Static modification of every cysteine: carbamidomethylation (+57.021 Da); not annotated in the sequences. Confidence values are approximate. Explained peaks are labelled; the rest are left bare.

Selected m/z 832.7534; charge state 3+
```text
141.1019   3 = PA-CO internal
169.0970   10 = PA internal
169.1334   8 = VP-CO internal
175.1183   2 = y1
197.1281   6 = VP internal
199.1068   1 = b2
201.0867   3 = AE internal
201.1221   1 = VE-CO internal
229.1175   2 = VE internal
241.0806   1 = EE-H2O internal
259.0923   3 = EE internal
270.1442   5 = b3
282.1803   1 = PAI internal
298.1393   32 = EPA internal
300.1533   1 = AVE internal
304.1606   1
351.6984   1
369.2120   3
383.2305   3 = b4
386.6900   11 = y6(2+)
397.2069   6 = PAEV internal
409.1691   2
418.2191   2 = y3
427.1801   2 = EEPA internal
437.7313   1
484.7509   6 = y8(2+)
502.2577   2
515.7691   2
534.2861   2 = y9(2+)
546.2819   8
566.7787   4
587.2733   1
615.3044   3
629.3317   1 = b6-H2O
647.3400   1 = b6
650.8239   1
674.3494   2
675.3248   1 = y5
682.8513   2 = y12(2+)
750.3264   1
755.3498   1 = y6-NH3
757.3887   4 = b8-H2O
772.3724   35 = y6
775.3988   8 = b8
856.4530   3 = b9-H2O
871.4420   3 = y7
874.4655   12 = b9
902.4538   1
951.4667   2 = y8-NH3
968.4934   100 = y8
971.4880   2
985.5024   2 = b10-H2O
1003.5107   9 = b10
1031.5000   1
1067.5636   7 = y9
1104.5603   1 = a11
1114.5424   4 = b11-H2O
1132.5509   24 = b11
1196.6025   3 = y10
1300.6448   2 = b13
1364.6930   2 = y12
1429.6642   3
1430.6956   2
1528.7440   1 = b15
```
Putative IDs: {"TPAIYTGAVEEPAEVPVPEQGWR": "98%"}
Modifications: none | Calculated mass: 2495.2333 Da | Precursor error: +2.0 ppm | Cleavages seen: 16 of 22 | Protein match: Malonate--CoA ligase ACSF3, mitochondrial (ACSF3, Q4G176) | Position in protein: 171-193 | Stretches of unproven order: T1-P2, Y5-T6, G7-A8, P12-A13, E19-Q20, G21-W22

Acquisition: Sample source (organism): Homo sapiens. The spectra were recorded with HCD fragmentation.